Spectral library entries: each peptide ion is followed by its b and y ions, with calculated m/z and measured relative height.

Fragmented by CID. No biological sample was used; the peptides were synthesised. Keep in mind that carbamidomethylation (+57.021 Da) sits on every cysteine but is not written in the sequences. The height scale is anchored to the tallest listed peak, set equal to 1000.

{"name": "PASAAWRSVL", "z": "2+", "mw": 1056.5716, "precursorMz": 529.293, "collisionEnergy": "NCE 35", "mz": [169.097, 231.170, 256.129, 327.166, 330.695, 366.214, 370.696, 398.203, 401.732, 414.212, 463.746, 474.303, 480.767, 584.283, 660.383, 731.420, 740.384, 802.457, 827.416, 889.489, 926.484, 960.526], "rel": [150, 30, 120, 120, 10, 20, 220, 250, 20, 170, 1000, 180, 10, 80, 530, 400, 140, 190, 100, 680, 110, 110], "assignment": ["b2", "y2", "b3", "b4", "y5++", "y6++", "b7++", "b5", "y7++", "b8++", "b9++", "y4", "y9++", "b6", "y5", "y6", "b7", "y7", "b8", "y8", "b9", "y9"]}

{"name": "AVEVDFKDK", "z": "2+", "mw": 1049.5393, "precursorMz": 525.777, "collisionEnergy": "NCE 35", "mz": [171.113, 262.140, 300.155, 326.669, 376.203, 390.235, 399.224, 440.724, 490.258, 514.251, 537.303, 652.330, 661.319, 751.398, 789.414, 880.441, 904.441], "rel": [210, 60, 200, 40, 20, 40, 50, 580, 160, 90, 260, 480, 40, 590, 10, 1000, 110], "assignment": ["b2", "y2", "b3", "y5++", "y6++", "y3", "b4", "y7++", "y8++", "b5", "y4", "y5", "b6", "y6", "b7", "y7", "b8"]}

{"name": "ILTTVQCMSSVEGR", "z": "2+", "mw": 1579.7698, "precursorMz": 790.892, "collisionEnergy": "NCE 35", "mz": [232.140, 328.223, 361.183, 429.271, 460.251, 527.226, 528.339, 547.283, 576.760, 627.284, 634.315, 656.398, 677.808, 734.350, 765.356, 816.428, 925.387, 947.469, 1034.501, 1053.445, 1121.533, 1152.514, 1220.601, 1253.561, 1349.644, 1354.609, 1406.665], "rel": [40, 40, 180, 20, 70, 30, 120, 250, 80, 40, 290, 80, 420, 60, 190, 30, 470, 80, 260, 1000, 30, 150, 50, 140, 110, 130, 20], "assignment": ["y2", "b3", "y3", "b4", "y4", "y9++", "b5", "y5", "y10++", "y11++", "y6", "b6", "y12++", "y13++", "y7", "b7", "y8", "b8", "b9", "y9", "b10", "y10", "b11", "y11", "b12", "y12", "b13"]}

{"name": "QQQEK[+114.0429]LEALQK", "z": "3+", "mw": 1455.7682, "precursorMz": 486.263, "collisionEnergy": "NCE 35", "mz": [147.113, 257.124, 275.171, 294.671, 351.213, 378.685, 385.183, 388.255, 435.227, 459.293, 472.282, 499.749, 514.226, 535.267, 536.803, 588.335, 591.809, 600.833, 655.839, 664.862, 701.419, 756.363], "rel": [50, 60, 80, 20, 110, 70, 30, 190, 140, 570, 230, 50, 110, 40, 90, 1000, 70, 90, 120, 20, 400, 10], "assignment": ["y1", "b2", "y2", "y5++", "y6++", "b5++", "b3", "y3", "b6++", "y4", "y7++", "b7++", "b4", "b8++", "y8++", "y5", "b9++", "y9++", "b10++", "y10++", "y6", "b5"]}

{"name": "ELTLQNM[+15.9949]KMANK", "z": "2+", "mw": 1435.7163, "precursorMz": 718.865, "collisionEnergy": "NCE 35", "mz": [261.156, 332.193, 344.182, 457.266, 463.233, 487.752, 490.736, 547.278, 585.324, 588.791, 591.328, 597.802, 645.813, 654.344, 699.367, 738.364, 846.403, 852.407, 974.498, 980.465, 1093.549, 1105.538, 1176.575, 1194.597, 1290.618], "rel": [188, 188, 188, 62, 375, 62, 125, 375, 125, 250, 250, 1000, 188, 562, 125, 125, 62, 562, 62, 438, 188, 188, 250, 125, 250], "assignment": ["y2", "y3", "b3", "b4", "y4", "b8++", "y8++", "y9++", "b5", "b10++", "y5", "y10++", "b11++", "y11++", "b6", "y6", "b7", "y7", "b8", "y8", "y9", "b9", "b10", "y10", "b11"]}

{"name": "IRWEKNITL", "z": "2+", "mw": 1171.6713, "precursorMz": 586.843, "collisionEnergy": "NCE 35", "mz": [233.150, 270.192, 346.234, 357.208, 414.230, 456.272, 460.277, 470.772, 521.296, 530.301, 713.409, 717.414, 827.452, 903.493, 940.536], "rel": [369, 277, 31, 62, 308, 1000, 31, 861, 677, 723, 662, 15, 338, 108, 769], "assignment": ["y2", "b2", "y3", "b5++", "b6++", "b3", "y4", "b7++", "b8++", "y8++", "b5", "y6", "b6", "y7", "b7"]}

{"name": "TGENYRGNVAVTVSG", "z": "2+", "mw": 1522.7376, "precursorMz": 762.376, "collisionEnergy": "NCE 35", "mz": [288.119, 363.187, 462.256, 531.752, 533.293, 581.286, 632.361, 681.344, 683.341, 721.326, 724.860, 746.404, 892.391, 991.459, 1062.496, 1161.565, 1262.612], "rel": [21, 188, 62, 42, 104, 188, 604, 646, 42, 42, 1000, 62, 42, 271, 125, 792, 104], "assignment": ["b3", "y4", "y5", "b10++", "y6", "b11++", "y7", "b13++", "y13++", "b6", "b14++", "y8", "b8", "b9", "b10", "b11", "b12"]}

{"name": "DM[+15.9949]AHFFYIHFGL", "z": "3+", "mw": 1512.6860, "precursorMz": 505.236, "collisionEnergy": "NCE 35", "mz": [189.123, 263.070, 293.671, 309.621, 336.192, 375.203, 383.155, 448.737, 464.687, 471.166, 473.251, 522.271, 586.335, 589.758, 590.801, 618.234, 626.319, 663.292, 691.803, 699.837, 749.398, 765.302, 896.466, 928.366, 1041.450, 1043.535], "rel": [20, 60, 30, 30, 70, 150, 90, 90, 160, 110, 170, 60, 290, 240, 110, 70, 1000, 90, 260, 70, 320, 70, 70, 30, 20, 40], "assignment": ["y2", "b2", "y5++", "b5++", "y3", "y6++", "b6++", "y7++", "b7++", "b4", "y4", "y8++", "y5", "b9++", "y9++", "b5", "y10++", "b10++", "b11++", "y11++", "y6", "b6", "y7", "b7", "b8", "y8"]}

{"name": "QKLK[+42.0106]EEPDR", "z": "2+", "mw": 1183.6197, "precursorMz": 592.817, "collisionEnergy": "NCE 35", "mz": [175.119, 257.161, 290.146, 335.200, 370.245, 387.199, 408.198, 464.740, 505.761, 516.241, 528.788, 540.350, 645.284, 669.393, 798.436, 815.389, 928.473, 1010.515, 1056.568], "rel": [280, 40, 30, 100, 220, 1000, 20, 130, 20, 790, 280, 160, 700, 210, 200, 750, 870, 230, 30], "assignment": ["y1", "b2", "y2", "b5++", "b3", "y3", "y6++", "y7++", "b8++", "y4", "y8++", "b4", "y5", "b5", "b6", "y6", "y7", "b8", "y8"]}

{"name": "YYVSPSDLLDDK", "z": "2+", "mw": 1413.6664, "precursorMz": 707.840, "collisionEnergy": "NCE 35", "mz": [262.140, 327.134, 377.167, 403.201, 426.202, 451.727, 490.251, 495.243, 513.234, 544.777, 603.335, 626.309, 718.362, 805.394, 812.346, 902.447, 925.430, 989.479, 1038.514, 1088.547, 1153.541, 1251.610, 1268.568], "rel": [40, 550, 30, 20, 200, 60, 30, 90, 150, 20, 30, 30, 20, 40, 20, 700, 20, 1000, 30, 850, 60, 20, 10], "assignment": ["y2", "b2", "y3", "y7++", "b3", "y8++", "y4", "y9++", "b4", "y10++", "y5", "y11++", "y6", "y7", "b7", "y8", "b8", "y9", "b9", "y10", "b10", "y11", "b11"]}

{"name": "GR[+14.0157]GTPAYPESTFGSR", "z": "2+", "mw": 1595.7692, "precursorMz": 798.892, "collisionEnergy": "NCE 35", "mz": [228.146, 262.151, 285.167, 359.188, 386.215, 392.185, 407.714, 440.712, 466.241, 472.235, 483.267, 515.751, 522.243, 554.305, 557.762, 566.275, 567.289, 606.288, 639.809, 654.321, 656.812, 668.320, 685.323, 711.836, 717.368, 770.381, 783.363, 880.416, 943.463, 1030.495, 1043.479, 1114.516, 1131.543, 1211.569, 1278.611, 1312.617, 1335.633, 1369.638, 1422.665], "rel": [10, 20, 40, 70, 60, 10, 120, 20, 110, 90, 20, 60, 90, 120, 40, 30, 80, 160, 100, 840, 40, 80, 120, 40, 710, 630, 180, 1000, 640, 100, 220, 130, 80, 800, 70, 100, 70, 430, 140], "assignment": ["b2", "y2", "b3", "b7++", "b4", "y7++", "b8++", "y8++", "y4", "b9++", "b5", "b10++", "y9++", "b6", "y10++", "b11++", "y5", "y11++", "b12++", "y6", "y12++", "b13++", "y13++", "b14++", "b7", "y14++", "y7", "y8", "b9", "b10", "y9", "y10", "b11", "y11", "b12", "y12", "b13", "y13", "b14"]}